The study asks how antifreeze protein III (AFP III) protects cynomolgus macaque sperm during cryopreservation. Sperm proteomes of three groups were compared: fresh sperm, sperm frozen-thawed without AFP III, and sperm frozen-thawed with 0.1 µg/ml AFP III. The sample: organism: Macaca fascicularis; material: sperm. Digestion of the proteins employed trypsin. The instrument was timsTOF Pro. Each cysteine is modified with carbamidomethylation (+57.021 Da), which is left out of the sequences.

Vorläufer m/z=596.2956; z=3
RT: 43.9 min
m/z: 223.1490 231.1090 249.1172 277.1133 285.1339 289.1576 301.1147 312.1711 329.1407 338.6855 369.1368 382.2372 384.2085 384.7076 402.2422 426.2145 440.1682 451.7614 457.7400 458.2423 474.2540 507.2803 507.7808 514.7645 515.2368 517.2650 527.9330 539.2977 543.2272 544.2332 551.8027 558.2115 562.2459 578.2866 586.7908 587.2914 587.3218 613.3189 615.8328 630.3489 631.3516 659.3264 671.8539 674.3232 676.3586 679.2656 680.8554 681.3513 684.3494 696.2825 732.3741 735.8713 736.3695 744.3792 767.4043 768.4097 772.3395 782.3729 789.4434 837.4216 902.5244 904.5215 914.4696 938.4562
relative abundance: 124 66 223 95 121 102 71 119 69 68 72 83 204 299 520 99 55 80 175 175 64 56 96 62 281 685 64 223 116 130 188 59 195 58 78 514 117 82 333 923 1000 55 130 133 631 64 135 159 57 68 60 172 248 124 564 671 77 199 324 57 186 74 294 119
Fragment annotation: 312.1711 (y(2) +HR), 426.2145 (y(3) +N), 539.2977 (y(4) +L), 676.3586 (y(5) +H), 338.6855 (y(5)++), 789.4434 (y(6) +I), 902.5244 (y(7) +L), 451.7614 (y(7)++), 551.8027 (y(9)++ +AE), 587.3218 (y(10)++ +A), 615.8328 (y(11)++ +G), 744.3792 (y(13)++ +QE), 681.3513 (b(13)++), 659.3264 (y(5)-NH3), 507.2803 (y(8)-H2O++), 507.7808 (y(8)-NH3++), 671.8539 (y(12)-NH3++), 735.8713 (y(13)-NH3++), 329.1407 (int(EGAA)), 736.3695 (y(13)-NH3++ isotope)
Best candidate: NGQQEGAAELIHLNHR
Match probability: 0.99
Other contenders: none in contention
PTMs: none | Molecular formula: C74H119N27O25 | Mass error: -12.3 ppm | Backbone bonds with an ion: 10 of 15 | Residues the ladder does not order: N1-Q3, Q4-E5, A8-E9, H15-R16